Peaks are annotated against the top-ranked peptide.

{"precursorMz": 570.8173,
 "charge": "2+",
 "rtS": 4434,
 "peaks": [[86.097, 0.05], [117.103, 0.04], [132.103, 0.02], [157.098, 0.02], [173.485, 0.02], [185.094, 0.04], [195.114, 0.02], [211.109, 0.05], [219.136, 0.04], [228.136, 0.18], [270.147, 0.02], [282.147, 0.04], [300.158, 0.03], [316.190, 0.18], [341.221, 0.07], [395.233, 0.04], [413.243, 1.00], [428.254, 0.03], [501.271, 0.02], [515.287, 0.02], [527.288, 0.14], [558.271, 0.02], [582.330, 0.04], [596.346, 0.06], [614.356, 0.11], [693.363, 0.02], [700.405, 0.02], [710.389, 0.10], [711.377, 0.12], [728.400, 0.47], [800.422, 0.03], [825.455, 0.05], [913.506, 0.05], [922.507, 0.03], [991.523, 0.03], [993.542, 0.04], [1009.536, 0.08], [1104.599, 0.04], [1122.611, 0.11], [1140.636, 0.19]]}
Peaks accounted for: 86.097 = imm L/I; 132.103 = y1; 157.098 = int(PS-CO); 185.094 = int(PS); 195.114 = int(PP); 211.109 = b2-NH3; 219.136 = y2; 228.136 = b2; 282.147 = int(PPS); 316.190 = y3; 341.221 = b3; 395.233 = y4-H2O; 413.243 = y4; 428.254 = b4; 515.287 = b5; 527.288 = y5; 596.346 = b6-H2O; 614.356 = b6; 700.405 = a7; 710.389 = b7-H2O; 711.377 = b7-NH3; 728.400 = b7; 800.422 = y8; 825.455 = b8; 913.506 = y9; 922.507 = b9; 991.523 = b10-H2O; 1009.536 = b10; 1140.636 = p
Assignment: VQLSSVNPPSL
How sure: 99%
PTMs: none
Elemental formula: C50H85N13O17
Calculated mass: 1139.6186 Da
Precursor error: +1.2 ppm
Share of listed intensity explained: 89%
Backbone bonds with an ion: 9 of 10
Measured neutral mass: 1139.620 Da
Residues whose order the peaks leave open: V1-Q2

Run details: The sample was obtained from Homo sapiens. Conditions of this sample: run type: fraction series; strain: SK-N-MC expressing HLA-A*02:01; material: cells; health: Ewing sarcoma; treatment: untreated; extract: HLA class I peptides (bb7.2 immunoprecipitation); fraction: 10. The peptides were not produced by a protease digestion step. The data come from Orbitrap Fusion.